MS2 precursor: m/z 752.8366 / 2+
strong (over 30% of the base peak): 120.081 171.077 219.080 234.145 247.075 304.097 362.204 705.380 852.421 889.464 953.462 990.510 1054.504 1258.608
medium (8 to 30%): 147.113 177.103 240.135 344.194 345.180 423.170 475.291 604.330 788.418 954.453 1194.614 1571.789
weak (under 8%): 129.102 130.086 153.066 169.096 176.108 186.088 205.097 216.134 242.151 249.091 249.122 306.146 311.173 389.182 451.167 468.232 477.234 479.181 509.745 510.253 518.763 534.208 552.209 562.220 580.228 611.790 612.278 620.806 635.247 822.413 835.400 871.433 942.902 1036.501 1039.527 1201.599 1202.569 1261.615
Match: DMGFTTM(ox)TEIQSK, probability 0.99
Intensity explained: 82% | Bonds covered: 11 of 12 | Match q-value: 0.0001 | Organism: Trichoplusia ni | Observed mass: 1503.659 Da | Stretches of unproven order: D1-M2
Peak identities: 120.081 (imm. F), 129.102 (y1-H2O), 130.086 (y1-NH3), 147.113 (y1), 177.103 (int GF-CO), 205.097 (int GF), 216.134 (y2-H2O), 219.080 (a2), 234.145 (y2), 242.151 (int IQ), 247.075 (b2), 249.091 (int TM(ox)), 249.122 (int FT), 304.097 (b3), 306.146 (int GFT), 344.194 (y3-H2O), 345.180 (y3-NH3), 362.204 (y3), 423.170 (a4), 451.167 (b4), 468.232 (y8-H2O++), 475.291 (y4), 477.234 (y8++), 479.181 (int TM(ox)TE), 518.763 (y9-H2O++), 534.208 (b5-H2O), 552.209 (b5), 604.330 (y5), 620.806 (y11-H2O++), 635.247 (b6-H2O), 705.380 (y6), 788.418 (y7-CH4SO), 835.400 (y7-NH3), 852.421 (y7), 889.464 (y8-CH4SO), 953.462 (y8), 990.510 (y9-CH4SO), 1036.501 (y9-H2O), 1054.504 (y9), 1258.608 (y11)

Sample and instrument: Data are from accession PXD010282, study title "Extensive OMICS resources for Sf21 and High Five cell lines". Species listed for the study: Spodoptera frugiperda and Trichoplusia ni. Sample conditions: strain: High Five; material: cells; extract: tryptic peptides, high pH reversed-phase prefractionated; method: MaxQuant Andromeda peak list, HCD FTMS. Protease used: trypsin. Fragment peaks have been charge-reduced to 1+ wherever their charge could be determined.